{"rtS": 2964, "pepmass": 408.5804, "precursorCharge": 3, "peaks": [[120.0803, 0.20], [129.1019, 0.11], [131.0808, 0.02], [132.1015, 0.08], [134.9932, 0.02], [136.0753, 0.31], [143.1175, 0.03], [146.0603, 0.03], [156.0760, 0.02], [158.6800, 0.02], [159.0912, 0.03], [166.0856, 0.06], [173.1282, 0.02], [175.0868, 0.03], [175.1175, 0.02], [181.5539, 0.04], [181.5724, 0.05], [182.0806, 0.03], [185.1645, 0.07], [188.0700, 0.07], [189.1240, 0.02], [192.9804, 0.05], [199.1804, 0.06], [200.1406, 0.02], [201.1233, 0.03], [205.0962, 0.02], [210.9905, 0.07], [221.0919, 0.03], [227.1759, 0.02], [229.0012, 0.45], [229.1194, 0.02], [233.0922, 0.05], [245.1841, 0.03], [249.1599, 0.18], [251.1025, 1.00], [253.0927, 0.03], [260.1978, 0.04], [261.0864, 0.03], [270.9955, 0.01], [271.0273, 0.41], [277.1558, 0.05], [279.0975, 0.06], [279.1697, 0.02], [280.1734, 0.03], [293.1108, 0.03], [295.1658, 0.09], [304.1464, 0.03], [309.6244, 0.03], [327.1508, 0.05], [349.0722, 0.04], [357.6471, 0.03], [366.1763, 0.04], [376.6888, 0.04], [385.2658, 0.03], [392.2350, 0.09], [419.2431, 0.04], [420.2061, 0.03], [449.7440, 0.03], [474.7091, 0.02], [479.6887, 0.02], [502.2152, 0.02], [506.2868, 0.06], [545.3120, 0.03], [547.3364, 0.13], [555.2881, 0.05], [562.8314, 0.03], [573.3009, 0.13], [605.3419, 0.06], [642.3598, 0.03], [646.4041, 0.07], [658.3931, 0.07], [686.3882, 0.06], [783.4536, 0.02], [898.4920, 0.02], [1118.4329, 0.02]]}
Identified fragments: 175.1175: y1, 419.2431: y3, 547.3364: y4, 646.4041: y5, 783.4536: y6, 392.2350: y6(2+), 898.4920: y7, 449.7440: y7(2+), 506.2868: y8(2+), 562.8314: y9(2+), 185.1645: a2, 120.0803: F immonium
Best candidate: VILDHVKFPR
Certainty: fairly confident, 90%
Mods: none | Chemical formula: C58H94N16O13 | Calculated monoisotopic mass: 1222.7186 Da | Intensity explained: 14% | Bonds covered: 8 of 9 | From protein: V-type proton ATPase subunit B, brain isoform (ATP6V1B2, P21281) | Neutral mass: 1222.719 Da | Peptide ends: one end was not made by the enzyme | Order not shown by the fragments: F8-P9

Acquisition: The analysed material came from Homo sapiens. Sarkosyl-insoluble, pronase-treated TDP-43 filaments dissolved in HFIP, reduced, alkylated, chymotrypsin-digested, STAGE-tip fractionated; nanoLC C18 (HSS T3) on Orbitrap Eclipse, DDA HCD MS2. The proteins were cleaved with chymotrypsin. For these measurements the instrument was Orbitrap Eclipse and fragmentation was done by HCD.